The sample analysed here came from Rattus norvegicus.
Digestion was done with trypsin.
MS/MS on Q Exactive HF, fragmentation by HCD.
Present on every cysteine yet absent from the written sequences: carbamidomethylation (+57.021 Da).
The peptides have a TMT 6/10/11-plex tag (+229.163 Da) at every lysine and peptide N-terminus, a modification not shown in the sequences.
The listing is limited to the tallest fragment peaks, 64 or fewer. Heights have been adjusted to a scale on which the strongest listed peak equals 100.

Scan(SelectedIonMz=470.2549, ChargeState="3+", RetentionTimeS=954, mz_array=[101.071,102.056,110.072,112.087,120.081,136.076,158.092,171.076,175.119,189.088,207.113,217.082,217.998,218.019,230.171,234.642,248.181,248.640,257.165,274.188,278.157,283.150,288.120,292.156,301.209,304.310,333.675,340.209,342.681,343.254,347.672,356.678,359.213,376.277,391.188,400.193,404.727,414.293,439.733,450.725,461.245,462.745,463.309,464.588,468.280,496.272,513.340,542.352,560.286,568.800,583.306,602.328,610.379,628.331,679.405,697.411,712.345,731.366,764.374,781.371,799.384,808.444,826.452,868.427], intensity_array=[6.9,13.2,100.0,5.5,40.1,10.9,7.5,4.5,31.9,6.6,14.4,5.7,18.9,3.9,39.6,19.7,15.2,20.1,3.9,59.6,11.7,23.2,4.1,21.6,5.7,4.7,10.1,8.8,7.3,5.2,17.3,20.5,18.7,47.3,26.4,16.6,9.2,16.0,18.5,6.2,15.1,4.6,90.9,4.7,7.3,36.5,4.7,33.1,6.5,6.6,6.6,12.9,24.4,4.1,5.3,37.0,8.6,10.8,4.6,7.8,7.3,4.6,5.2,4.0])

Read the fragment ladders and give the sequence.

The precursor sits at m/z 470.2549 with charge 3+, so the neutral mass is 1407.743 Da.

The y ions, taken from the C-terminus, build up from water plus a proton (19.018):
y1 376.277: +357.259 = K(+229.16)
y2 463.309: +87.032 = S
y3 610.379: +147.070 = F
y4 697.411: +87.032 = S
y5 826.452: +129.041 = E
MH+ exceeds the last y ion by 582.30, corresponding to an open gap

Stepping through the b ions from the N-terminus, beginning from a proton (1.007):
b1 359.213: +358.206 = E with the terminal +229.16
b2 496.272: +137.059 = H
b3 583.306: +87.034 = S
b4 712.345: +129.039 = E
b5 799.384: +87.039 = S
From the end of the b ladder to the whole peptide (MH+, less water): 591.36 = an open gap

Peptide match EHSESFSK; calc. mass 1407.740 Da.

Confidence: almost certain
Annotation:
102.056	imm(E)
110.072	imm(H)
120.081	imm(F)
189.088	internal SE-CO
217.082	internal SE
230.171	intact tag
248.640	b2^2
283.150	b3-H2O^2
292.156	b3^2
347.672	b4-H2O^2
356.678	b4^2
359.213	b1
376.277	y1
391.188	b5-H2O^2
400.193	b5^2
404.727	y5-H2O^2
463.309	y2
468.280	a2
496.272	b2
583.306	b3
610.379	y3
679.405	y4-H2O
697.411	y4
712.345	b4
781.371	b5-H2O
799.384	b5
808.444	y5-H2O
826.452	y5